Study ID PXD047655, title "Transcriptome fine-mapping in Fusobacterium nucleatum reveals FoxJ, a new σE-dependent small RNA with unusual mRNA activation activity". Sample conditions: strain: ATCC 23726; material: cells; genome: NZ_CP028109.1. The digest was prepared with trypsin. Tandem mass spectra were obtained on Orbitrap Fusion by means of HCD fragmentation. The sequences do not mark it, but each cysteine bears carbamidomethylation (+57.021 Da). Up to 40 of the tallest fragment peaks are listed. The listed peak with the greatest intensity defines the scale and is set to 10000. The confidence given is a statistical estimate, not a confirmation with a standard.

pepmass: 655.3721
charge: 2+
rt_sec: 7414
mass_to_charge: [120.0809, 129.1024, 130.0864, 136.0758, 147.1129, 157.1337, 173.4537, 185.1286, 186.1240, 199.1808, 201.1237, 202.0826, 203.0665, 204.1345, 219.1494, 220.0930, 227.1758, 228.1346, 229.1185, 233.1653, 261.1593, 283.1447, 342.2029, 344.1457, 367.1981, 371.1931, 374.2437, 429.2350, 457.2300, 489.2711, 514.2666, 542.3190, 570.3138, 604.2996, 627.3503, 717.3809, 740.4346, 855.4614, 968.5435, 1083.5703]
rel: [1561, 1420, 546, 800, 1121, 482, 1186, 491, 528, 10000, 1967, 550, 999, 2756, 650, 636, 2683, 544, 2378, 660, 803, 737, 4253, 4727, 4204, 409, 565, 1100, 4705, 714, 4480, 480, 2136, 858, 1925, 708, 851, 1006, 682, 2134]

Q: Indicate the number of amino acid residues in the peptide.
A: Length: 11 residues.

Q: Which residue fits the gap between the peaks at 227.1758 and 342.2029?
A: The interval measures 115.0271 and matches aspartate (D), residue mass 115.0269.

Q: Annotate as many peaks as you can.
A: 147.1129 = y1 +K, 204.1345 = y2 +G, 367.1981 = y3 +Y, 514.2666 = y4 +F, 627.3503 = y5 +I, 740.4346 = y6 +I, 855.4614 = y7 +D, 968.5435 = y8 +L, 1083.5703 = y9 +D, 227.1758 = b2 +II, 342.2029 = b3 +D, 570.3138 = b5 +LD, 129.1024 = y1-H2O, 130.0864 = y1-NH3, 186.1240 = y2-H2O, 199.1808 = a2, 542.3190 = a5, 201.1237 = internal ID-CO, 229.1185 = internal ID, 233.1653 = internal IF-CO, 261.1593 = internal IF, 344.1457 = internal DLD, 374.2437 = internal IIF, 457.2300 = internal IDLD, 489.2711 = internal DIIF, 120.0809 = Imm-F, 136.0758 = Imm-Y

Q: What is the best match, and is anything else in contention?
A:
1. IIDLDIIFYGK	firm, 99%

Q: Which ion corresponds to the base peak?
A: mz=199.1808; ion=a2; description=the first 2 residues (II), charge 1+, minus CO

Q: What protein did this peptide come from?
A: Bifunctional folate synthesis protein (folK, D5RF45), residues 211 to 221.

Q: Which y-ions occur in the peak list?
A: y1, y2, y3, y4, y5, y6, y7, y8 and y9.